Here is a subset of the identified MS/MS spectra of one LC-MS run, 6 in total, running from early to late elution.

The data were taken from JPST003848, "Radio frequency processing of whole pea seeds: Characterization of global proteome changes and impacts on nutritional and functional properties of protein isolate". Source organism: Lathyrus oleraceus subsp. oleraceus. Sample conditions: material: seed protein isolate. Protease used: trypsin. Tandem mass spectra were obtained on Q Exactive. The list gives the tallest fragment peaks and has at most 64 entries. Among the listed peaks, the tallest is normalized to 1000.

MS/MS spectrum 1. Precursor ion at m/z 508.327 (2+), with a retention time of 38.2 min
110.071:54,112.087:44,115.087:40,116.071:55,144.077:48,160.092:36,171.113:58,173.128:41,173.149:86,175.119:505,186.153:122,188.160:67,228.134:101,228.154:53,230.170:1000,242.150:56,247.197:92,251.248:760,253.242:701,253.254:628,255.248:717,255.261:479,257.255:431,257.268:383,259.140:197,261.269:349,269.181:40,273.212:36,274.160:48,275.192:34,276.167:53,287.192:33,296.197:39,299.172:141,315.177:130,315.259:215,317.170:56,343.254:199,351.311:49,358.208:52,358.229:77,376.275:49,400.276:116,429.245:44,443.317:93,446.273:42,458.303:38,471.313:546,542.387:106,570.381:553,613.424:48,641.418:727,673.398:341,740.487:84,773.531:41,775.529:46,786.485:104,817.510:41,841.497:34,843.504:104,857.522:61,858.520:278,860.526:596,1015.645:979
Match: (tmt)-IGAVAVTR
ID confidence: firm
Fragment matches: y1 = 175.12, y2 = 276.17, y4 = 446.27, y7 = 673.40, b1 = 343.25, b2 = 400.28, b3 = 471.31, b4 = 570.38, b5 = 641.42, b6 = 740.49, y2-NH3 = 259.14, y3-NH3 = 358.21, y4-NH3 = 429.25, a1 = 315.26, a3 = 443.32, a4 = 542.39, a5 = 613.42, parent = 1015.65, int. GAV = 228.13, int. AVA = 242.15, int. GAVA = 299.17, imm R-NH3 = 112.09, whole tag = 230.17

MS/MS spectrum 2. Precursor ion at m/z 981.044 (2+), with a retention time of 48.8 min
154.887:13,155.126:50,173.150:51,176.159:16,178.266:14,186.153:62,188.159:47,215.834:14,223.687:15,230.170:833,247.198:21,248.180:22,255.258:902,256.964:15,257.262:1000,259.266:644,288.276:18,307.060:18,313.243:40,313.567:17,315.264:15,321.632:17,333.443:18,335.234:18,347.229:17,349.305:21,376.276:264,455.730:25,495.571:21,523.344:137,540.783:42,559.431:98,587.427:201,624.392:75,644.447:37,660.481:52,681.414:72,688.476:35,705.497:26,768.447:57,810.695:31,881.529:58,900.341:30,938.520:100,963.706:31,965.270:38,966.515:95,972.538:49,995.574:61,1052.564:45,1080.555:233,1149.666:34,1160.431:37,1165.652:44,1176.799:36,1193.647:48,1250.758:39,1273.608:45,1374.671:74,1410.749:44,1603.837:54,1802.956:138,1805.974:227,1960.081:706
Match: [+229.1629]-K[+229.1629]TC[+45.9877]ENLSGTFK[+229.1629]
ID confidence: good
Fragment matches: y1 = 376.28, y2 = 523.34, y3 = 624.39, y4 = 681.41, y5 = 768.45, y6 = 881.53, y7 = 995.57, y9 = 1273.61, y10 = 1374.67, b1 = 587.43, b2 = 688.48, b4 = 966.52, b5 = 1080.56, b5++ = 540.78, b6 = 1193.65, a1 = 559.43, a2 = 660.48, a4 = 938.52, a5 = 1052.56, a6 = 1165.65, parent-NH3++ = 972.54, whole tag = 230.17

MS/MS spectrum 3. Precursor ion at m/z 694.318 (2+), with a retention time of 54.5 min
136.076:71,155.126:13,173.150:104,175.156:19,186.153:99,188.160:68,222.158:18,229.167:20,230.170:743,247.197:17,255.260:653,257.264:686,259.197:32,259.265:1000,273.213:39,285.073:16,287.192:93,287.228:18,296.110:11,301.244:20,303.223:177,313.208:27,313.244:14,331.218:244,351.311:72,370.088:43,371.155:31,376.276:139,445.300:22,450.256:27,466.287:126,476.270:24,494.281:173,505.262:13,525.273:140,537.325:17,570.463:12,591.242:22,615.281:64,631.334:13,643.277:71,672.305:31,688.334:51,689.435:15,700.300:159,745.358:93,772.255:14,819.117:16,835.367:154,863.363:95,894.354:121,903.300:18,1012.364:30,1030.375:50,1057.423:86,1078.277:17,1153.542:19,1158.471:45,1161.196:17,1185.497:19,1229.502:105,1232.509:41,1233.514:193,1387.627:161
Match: [+229.1629]-TYC[+45.9877]GYC[+45.9877]K[+229.1629]
ID confidence: good
Fragment matches: y1 = 376.28, y2 = 525.27, y3 = 688.33, y4 = 745.36, y5 = 894.35, y6 = 1057.42, b1 = 331.22, b2 = 494.28, b3 = 643.28, b4 = 700.30, b5 = 863.36, b6 = 1012.36, b2-H2O = 476.27, a1 = 303.22, a2 = 466.29, a3 = 615.28, a4 = 672.31, a5 = 835.37, parent = 1387.63, int. YC[+45.9877]G = 370.09, imm Y = 136.08, whole tag = 230.17

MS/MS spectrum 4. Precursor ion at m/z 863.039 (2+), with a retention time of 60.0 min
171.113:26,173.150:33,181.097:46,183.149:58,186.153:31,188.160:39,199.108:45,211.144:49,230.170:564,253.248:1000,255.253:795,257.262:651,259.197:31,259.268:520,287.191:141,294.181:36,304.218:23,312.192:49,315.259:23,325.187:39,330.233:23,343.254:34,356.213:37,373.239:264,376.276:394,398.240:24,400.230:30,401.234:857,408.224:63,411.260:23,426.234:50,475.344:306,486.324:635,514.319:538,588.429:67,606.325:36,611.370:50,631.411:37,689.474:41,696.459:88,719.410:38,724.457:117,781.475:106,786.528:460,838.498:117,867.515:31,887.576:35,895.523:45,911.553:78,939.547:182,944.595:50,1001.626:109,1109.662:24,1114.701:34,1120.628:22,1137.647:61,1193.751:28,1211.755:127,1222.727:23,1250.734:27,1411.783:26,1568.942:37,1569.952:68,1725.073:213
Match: (tmt)-GNLPLGGTPTIVK(tmt)
ID confidence: firm
Fragment matches: y1 = 376.28, y2 = 475.34, y3 = 588.43, y4 = 689.47, y5 = 786.53, y6 = 887.58, y7 = 944.60, y8 = 1001.63, y9 = 1114.70, y10 = 1211.76, b1 = 287.19, b2 = 401.23, b3 = 514.32, b4 = 611.37, b5 = 724.46, b6 = 781.48, b7 = 838.50, b8 = 939.55, b10 = 1137.65, b11 = 1250.73, y10-H2O = 1193.75, b10-NH3 = 1120.63, a1 = 259.20, a2 = 373.24, a3 = 486.32, a5 = 696.46, a8 = 911.55, a11 = 1222.73, parent = 1725.07, int. LG = 171.11, int. TP-H2O = 181.10, int. LP-CO = 183.15, int. TP = 199.11, int. LP = 211.14, int. PTI-H2O = 294.18, int. PTI = 312.19, int. NLP = 325.19, int. PTIV = 411.26, int. PLGGT = 426.23, whole tag = 230.17

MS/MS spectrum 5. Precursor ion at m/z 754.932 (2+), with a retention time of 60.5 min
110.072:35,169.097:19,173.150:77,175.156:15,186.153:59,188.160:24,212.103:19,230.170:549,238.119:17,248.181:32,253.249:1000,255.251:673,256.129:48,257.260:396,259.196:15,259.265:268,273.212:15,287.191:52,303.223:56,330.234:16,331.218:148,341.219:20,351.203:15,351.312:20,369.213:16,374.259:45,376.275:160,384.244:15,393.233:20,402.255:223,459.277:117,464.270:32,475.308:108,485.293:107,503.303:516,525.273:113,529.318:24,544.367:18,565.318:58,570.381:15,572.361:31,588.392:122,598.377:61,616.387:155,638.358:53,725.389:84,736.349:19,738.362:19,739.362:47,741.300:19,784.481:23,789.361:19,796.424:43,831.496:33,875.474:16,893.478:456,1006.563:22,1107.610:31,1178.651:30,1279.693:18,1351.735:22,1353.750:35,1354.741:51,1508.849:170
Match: [+229.1629]-TATIPASLC[+45.9877]K[+229.1629]
ID confidence: good
Fragment matches: y1 = 376.28, y2 = 525.27, y3 = 638.36, y4 = 725.39, y5 = 796.42, y6 = 893.48, y7 = 1006.56, y8 = 1107.61, y9 = 1178.65, b1 = 331.22, b2 = 402.26, b3 = 503.30, b4 = 616.39, b6 = 784.48, y6-H2O = 875.47, b2-H2O = 384.24, b3-H2O = 485.29, b4-H2O = 598.38, a1 = 303.22, a2 = 374.26, a3 = 475.31, a4 = 588.39, parent = 1508.85, int. PAS-H2O = 238.12, int. PAS = 256.13, int. IPAS = 369.21, whole tag = 230.17

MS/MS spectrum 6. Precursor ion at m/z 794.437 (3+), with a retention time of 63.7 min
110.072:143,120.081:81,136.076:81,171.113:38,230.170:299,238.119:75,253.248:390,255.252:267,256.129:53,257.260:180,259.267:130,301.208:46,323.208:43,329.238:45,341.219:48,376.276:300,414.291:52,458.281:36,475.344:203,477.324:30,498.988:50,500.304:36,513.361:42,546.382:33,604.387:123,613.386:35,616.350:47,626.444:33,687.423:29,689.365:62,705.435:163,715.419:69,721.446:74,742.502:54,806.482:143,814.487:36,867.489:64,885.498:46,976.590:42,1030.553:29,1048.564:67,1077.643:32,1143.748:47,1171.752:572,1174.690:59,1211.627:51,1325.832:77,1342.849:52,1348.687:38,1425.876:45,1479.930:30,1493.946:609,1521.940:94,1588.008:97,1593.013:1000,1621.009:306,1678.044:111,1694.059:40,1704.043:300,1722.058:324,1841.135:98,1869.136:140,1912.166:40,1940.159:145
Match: (tmt)-GNVLNASYYHVVNPFTK(tmt)
ID confidence: good
Fragment matches: y1 = 376.28, y2 = 477.32, y4 = 721.45, b3 = 500.30, b4 = 613.39, b7 = 885.50, b8 = 1048.56, b9 = 1211.63, b10 = 1348.69, b7-H2O = 867.49, b8-H2O = 1030.55, imm H = 110.07, imm F = 120.08, imm Y = 136.08, whole tag = 230.17